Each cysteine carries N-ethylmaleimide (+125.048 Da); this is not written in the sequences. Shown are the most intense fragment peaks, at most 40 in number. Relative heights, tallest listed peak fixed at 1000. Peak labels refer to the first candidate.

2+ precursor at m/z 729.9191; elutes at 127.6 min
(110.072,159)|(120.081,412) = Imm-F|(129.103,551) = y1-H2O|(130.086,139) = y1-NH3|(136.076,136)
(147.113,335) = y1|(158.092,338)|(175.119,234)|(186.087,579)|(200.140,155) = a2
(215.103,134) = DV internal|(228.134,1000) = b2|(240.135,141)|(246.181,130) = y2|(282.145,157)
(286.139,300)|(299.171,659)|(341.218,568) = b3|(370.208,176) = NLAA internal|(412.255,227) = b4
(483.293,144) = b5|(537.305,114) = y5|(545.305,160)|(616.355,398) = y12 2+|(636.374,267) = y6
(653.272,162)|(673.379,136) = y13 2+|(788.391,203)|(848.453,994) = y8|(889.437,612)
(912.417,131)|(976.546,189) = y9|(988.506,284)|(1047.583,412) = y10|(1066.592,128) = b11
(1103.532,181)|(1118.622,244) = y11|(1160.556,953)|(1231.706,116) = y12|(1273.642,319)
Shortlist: {"LNLAAKPDVGSFVK": 0.99}
Modifications: none
Monoisotopic mass: 1457.8242 Da
Matched intensity: 55%
Stretches of unproven order: P7-D8, G10-S11
Probable co-eluting peptide: NALGDVTNELQER (2+, m/z 729.86): y1 175.119, b2 186.087, b3 299.171, y4 545.305, y6 788.391, y7 889.437, y8 988.506, y9 1103.532, y10 1160.556, y11 1273.642

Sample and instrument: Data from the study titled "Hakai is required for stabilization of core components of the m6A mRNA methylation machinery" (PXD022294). The origin of the sample is Drosophila melanogaster. The sample: strain: S2R+; material: cells; genotype: control knockdown (lacZ dsRNA). Peptides were produced with trypsin as the protease. Fragmentation: HCD; instrument: Q Exactive Plus.